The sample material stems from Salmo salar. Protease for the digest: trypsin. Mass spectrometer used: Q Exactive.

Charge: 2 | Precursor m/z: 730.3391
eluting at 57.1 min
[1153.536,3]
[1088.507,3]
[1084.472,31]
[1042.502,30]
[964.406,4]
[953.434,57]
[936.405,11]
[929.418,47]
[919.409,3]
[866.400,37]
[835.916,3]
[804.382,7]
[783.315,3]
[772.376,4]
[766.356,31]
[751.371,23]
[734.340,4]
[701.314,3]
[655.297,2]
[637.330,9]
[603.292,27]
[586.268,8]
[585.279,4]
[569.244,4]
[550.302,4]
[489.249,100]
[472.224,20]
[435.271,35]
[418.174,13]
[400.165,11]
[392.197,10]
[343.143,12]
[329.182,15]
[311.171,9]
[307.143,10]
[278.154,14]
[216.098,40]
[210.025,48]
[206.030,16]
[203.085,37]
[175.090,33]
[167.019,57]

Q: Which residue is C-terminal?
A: Lysine, symbol K.

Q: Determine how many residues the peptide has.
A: Residues: 12.

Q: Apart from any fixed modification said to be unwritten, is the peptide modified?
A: No, none.

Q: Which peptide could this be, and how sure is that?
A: MASQIYYNPNMK 0.99

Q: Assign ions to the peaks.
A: a2 = 175.090, b2 = 203.085, internal SQ = 216.098, y2 = 278.154, internal SQI-18 = 311.171, internal SQI = 329.182, internal PNM = 343.143, y3 = 392.197, b4-18 = 400.165, b4 = 418.174, y4-17 = 472.224, y4 = 489.249, y5-17 = 586.268, y5 = 603.292, y6 = 766.356, y7 = 929.418, y8 = 1042.502, y9-17 = 1153.536

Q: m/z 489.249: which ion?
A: The signal at m/z 489.249 is annotated y4: the last 4 residues (PNMK), charge 1+.

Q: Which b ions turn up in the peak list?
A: b2 and b4.

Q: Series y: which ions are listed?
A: y2, y3, y4, y5, y6, y7 and y8.